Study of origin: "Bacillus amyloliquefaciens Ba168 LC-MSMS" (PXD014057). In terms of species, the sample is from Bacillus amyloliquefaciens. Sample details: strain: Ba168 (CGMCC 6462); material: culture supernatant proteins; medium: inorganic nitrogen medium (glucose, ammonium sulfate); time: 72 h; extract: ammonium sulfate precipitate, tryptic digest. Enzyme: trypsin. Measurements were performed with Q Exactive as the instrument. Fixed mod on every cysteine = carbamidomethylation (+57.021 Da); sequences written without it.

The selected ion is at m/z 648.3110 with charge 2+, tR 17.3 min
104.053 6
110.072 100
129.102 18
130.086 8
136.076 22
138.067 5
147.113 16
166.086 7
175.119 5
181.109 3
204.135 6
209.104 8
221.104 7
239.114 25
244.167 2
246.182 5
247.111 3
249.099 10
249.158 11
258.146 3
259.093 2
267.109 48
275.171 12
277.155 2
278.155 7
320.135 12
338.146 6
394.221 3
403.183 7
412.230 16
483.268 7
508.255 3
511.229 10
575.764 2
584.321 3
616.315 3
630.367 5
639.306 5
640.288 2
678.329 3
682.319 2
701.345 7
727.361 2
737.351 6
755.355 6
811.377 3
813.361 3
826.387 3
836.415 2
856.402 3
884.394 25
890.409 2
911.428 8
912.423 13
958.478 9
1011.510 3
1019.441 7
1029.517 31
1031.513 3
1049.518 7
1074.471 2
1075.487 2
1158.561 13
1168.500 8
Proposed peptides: {"HEAGSLSMAHAGK": 0.99}
Modifications: none; Chemical formula: C53H86N18O18S; Monoisotopic mass: 1294.6088 Da; Mass error: -1.1 ppm; Explained intensity: 70%; Order taken from the database: G4-L6
Assigned peaks:
104.053 6 imm M
110.072 100 imm H
129.102 18 y1-H2O
130.086 8 y1-NH3
136.076 22 n/a
138.067 5 n/a
147.113 16 y1
166.086 7 n/a
175.119 5 n/a
181.109 3 int(AH-CO)
204.135 6 y2
209.104 8 int(AH)
221.104 7 n/a
239.114 25 a2
244.167 2 n/a
246.182 5 n/a
247.111 3 n/a
249.099 10 b2-H2O
249.158 11 n/a
258.146 3 y3-NH3
259.093 2 n/a
267.109 48 b2
275.171 12 y3
277.155 2 n/a
278.155 7 n/a
320.135 12 b3-H2O
338.146 6 b3
394.221 3 y4-H2O
403.183 7 n/a
412.230 16 y4
483.268 7 y5
508.255 3 n/a
511.229 10 b10²⁺
575.764 2 n/a
584.321 3 n/a
616.315 3 n/a
630.367 5 n/a
639.306 5 precursor-H2O²⁺
640.288 2 n/a
678.329 3 n/a
682.319 2 b7
701.345 7 y7
727.361 2 n/a
737.351 6 n/a
755.355 6 n/a
811.377 3 n/a
813.361 3 b8
826.387 3 n/a
836.415 2 n/a
856.402 3 a9
884.394 25 b9
890.409 2 n/a
911.428 8 n/a
912.423 13 n/a
958.478 9 y10
1011.510 3 y11-H2O
1019.441 7 n/a
1029.517 31 y11
1031.513 3 n/a
1049.518 7 n/a
1074.471 2 b11-H2O
1075.487 2 n/a
1158.561 13 y12
1168.500 8 n/a